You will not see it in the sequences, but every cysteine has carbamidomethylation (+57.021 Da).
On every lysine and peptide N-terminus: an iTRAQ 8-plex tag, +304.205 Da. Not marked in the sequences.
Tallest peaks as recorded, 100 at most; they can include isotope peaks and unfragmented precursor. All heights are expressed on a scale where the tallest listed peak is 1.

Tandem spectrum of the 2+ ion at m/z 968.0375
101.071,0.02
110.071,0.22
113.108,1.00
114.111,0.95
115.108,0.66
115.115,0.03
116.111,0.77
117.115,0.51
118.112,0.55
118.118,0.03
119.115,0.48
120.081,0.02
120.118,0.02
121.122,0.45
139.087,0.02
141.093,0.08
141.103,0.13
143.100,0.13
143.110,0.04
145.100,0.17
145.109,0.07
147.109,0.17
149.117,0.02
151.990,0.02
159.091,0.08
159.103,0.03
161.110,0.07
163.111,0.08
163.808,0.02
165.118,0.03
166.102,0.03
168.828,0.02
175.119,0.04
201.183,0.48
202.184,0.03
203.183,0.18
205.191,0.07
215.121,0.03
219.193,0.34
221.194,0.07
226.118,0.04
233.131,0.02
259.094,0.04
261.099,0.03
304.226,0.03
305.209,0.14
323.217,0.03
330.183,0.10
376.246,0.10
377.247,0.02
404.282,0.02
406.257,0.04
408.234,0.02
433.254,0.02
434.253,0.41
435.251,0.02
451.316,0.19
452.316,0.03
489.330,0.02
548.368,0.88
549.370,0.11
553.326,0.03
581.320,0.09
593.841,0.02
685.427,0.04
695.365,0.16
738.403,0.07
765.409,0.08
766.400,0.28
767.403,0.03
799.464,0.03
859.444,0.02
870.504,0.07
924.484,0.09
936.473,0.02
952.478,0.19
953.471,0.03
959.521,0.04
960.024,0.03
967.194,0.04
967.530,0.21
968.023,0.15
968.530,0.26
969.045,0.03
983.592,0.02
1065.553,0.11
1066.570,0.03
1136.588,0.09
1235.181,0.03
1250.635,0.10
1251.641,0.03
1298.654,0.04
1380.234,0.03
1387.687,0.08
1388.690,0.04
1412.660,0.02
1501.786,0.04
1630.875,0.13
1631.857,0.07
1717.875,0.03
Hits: {"EFNAWLANHPK": "firm"}
Modifications: only the fixed ones; Calculated monoisotopic mass: 1934.0624 Da; Error: -1.0 ppm; Matched intensity: 69%; Backbone bonds with an ion: 10 of 10; Observed mass: 1934.060 Da
What each peak is:
ion	m/z
y1	451.316
y2	548.368
y3	685.427
y4	799.464
y5	870.504
y6	983.592
b1	434.253
b2	581.320
b3	695.365
b4	766.400
b5	952.478
b6	1065.553
b7	1136.588
b8	1250.635
b9	1387.687
a1	406.257
a2	553.326
a4	738.403
a5	924.484
precursor-NH3(2+)	959.521
imm(H)	110.071
imm(W)	159.091
tag ion	305.209
reporter	113.108
reporter	114.111
reporter	115.108
reporter	115.115
reporter	116.111
reporter	117.115
reporter	118.112
reporter	118.118
reporter	119.115
reporter	120.118
reporter	121.122
y1 M+1	452.316
y2 M+1	549.370
b4 M+1	767.403
precursor-NH3(2+) M+1	960.024
b8 M+1	1251.641
b9 M+1	1388.690

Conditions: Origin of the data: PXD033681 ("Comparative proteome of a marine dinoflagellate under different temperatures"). Taxonomy: Prorocentrum donghaiense. Recorded for this sample: material: cells; medium: K medium in filtered seawater (30 psu); itraq mix: 19, 22, 25 and 28 °C, two biological replicates each. The peptides result from digestion with trypsin. Acquired on Q Exactive with HCD.